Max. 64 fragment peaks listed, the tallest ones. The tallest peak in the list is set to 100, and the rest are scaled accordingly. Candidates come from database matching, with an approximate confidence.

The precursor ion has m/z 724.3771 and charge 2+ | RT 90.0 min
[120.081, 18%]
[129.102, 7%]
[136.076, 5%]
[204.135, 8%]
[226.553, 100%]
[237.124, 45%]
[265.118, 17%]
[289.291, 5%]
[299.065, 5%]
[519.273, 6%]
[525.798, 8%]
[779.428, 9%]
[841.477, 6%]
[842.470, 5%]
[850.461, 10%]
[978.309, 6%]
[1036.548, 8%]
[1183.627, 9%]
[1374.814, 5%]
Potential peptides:
- TYFSVAFLSEVGK [99%]
Modifications: none; Formula: C69H102N14O20; Precursor mass error: +0.1 ppm; Matched intensity: 50%; Cleavages seen: 6 of 12; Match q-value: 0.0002; Organism: Fervidobacterium gondwanense
Annotated peaks:
120.081: imm. F
129.102: y_1-H2O
136.076: imm. Y
204.135: y_2
237.124: a_2
265.118: b_2
519.273: y_5
779.428: y_7
850.461: y_8
1036.548: y_10
1183.627: y_11

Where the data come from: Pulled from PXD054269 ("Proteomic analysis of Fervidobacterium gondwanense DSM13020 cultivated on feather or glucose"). Species sampled: Fervidobacterium gondwanense DSM 13020. Sample details: strain: DSM 13020; genome: CP126501. The protease used was trypsin. Measurements were performed with Orbitrap Exploris 480 as the instrument.